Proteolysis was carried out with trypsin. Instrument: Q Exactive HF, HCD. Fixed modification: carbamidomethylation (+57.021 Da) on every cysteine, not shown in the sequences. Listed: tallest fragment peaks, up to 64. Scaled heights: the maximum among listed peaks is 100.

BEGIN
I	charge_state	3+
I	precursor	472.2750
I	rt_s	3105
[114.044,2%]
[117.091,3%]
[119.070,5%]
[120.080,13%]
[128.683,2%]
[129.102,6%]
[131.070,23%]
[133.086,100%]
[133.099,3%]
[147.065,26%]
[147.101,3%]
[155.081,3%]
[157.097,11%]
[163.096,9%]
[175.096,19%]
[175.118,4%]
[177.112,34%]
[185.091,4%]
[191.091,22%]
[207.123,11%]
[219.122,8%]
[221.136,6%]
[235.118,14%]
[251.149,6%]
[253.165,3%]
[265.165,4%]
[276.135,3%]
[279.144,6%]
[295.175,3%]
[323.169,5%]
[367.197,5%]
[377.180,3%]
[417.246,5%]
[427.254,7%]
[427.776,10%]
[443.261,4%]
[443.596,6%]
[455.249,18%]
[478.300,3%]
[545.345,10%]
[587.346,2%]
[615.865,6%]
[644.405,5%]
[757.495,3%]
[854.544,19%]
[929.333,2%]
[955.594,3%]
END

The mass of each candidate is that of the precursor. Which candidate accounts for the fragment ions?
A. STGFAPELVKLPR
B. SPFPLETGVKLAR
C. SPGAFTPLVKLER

Result: C, SPGAFTPLVKLER.

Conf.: 99%
Fragment assignments: 120.08 = immonium F, 157.10 = a2, 175.12 = y1, 185.09 = b2, 276.14 = int(GAF), 377.18 = int(GAFT), 417.25 = y3, 427.78 = y7²⁺, 443.26 = y12³⁺, 443.60 = y12³⁺ iso1, 478.30 = y8²⁺, 545.35 = y4, 587.35 = y10²⁺, 615.87 = y11²⁺, 644.41 = y5, 757.50 = y6, 854.54 = y7, 955.59 = y8